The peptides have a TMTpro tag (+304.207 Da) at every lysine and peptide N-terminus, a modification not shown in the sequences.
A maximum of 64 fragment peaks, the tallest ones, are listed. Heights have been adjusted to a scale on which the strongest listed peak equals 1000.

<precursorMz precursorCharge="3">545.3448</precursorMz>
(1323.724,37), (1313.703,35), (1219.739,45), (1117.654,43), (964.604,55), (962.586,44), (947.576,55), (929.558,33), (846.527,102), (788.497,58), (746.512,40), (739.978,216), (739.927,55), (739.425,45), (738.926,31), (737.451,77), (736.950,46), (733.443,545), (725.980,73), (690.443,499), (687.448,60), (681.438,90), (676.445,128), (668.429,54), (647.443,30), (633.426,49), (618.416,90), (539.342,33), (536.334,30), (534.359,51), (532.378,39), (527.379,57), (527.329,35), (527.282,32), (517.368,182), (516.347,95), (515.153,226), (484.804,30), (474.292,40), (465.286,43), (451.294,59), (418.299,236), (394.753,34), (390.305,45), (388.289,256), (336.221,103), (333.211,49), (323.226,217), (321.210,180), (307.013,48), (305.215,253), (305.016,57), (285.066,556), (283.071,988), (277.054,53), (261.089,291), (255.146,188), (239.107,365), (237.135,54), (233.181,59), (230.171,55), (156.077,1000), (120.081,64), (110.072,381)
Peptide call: LVTDLTKVH
Certainty: secure
Alternatives: none in contention
Molecular formula: C62[13C]14H130N14[15N]4O20; Monoisotopic mass: 1633.0060 Da; Mass error: +4.0 ppm; Share of listed intensity explained: 50%; Bonds covered: 8 of 8; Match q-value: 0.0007; Order taken from the database: none
Labelled peaks: 110.072 immonium H | 156.077 y1 | 237.135 y2-H2O | 255.146 y2 | 305.215 cleaved tag | 390.305 a1 | 394.753 y4++ | 418.299 b1 | 451.294 y5++ | 516.347 internal TK-H2O | 517.368 b2 | 532.378 internal KV | 534.359 internal TK | 539.342 precursor-H2O+++ | 618.416 b3 | 633.426 internal TKV | 647.443 internal LTK | 681.438 b7-H2O++ | 687.448 y3 | 690.443 b7++ | 733.443 b4 | 739.978 b8++ | 746.512 internal LTKV | 788.497 y4 | 846.527 b5 | 929.558 b6-H2O | 947.576 b6 | 1117.654 y7

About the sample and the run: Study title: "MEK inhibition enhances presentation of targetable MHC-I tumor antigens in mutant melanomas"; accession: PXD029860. The sample was taken from Homo sapiens. Recorded for this sample: strain: IPC-298; material: melanoma cells. The peptides result from digestion with trypsin. MS instrument: Orbitrap Exploris 480 | fragmentation: HCD.